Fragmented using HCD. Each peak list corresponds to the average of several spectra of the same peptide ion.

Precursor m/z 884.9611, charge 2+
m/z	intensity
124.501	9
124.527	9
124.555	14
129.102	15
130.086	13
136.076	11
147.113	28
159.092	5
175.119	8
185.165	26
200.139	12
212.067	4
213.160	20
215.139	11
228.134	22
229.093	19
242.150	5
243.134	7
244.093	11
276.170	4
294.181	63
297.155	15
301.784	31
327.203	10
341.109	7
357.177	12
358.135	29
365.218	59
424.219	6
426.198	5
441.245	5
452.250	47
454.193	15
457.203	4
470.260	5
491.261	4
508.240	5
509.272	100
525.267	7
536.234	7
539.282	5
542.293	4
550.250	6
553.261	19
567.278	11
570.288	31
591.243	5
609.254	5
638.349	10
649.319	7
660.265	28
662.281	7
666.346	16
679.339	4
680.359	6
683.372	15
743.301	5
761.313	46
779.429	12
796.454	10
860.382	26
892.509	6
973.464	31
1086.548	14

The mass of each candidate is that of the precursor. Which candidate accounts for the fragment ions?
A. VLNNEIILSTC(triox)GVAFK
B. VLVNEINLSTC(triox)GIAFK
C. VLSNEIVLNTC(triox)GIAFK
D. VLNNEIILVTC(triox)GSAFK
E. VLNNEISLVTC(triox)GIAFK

Choose D, VLNNEIILVTC(triox)GSAFK.

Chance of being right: 99%
Marked peaks: 129.102 is y1-H2O | 130.086 is y1-NH3 | 147.113 is y1 | 185.165 is a2 | 200.139 is internal LN-CO | 213.160 is b2 | 215.139 is internal EI-CO | 228.134 is internal LN | 229.093 is internal NN | 243.134 is internal EI | 244.093 is internal NE | 276.170 is y2-H2O | 294.181 is y2 | 327.203 is b3 | 357.177 is internal NEI | 358.135 is internal NNE | 365.218 is y3 | 424.219 is b4-NH3 | 441.245 is b4 | 452.250 is y4 | 470.260 is internal NEII | 491.261 is y5-H2O | 509.272 is y5 | 542.293 is a5 | 553.261 is b5-NH3 | 570.288 is b5 | 660.265 is y6 | 666.346 is b6-NH3 | 683.372 is b6 | 743.301 is y7-H2O | 761.313 is y7 | 779.429 is b7-NH3 | 796.454 is b7 | 860.382 is y8 | 892.509 is b8-NH3 | 973.464 is y9 | 1086.548 is y10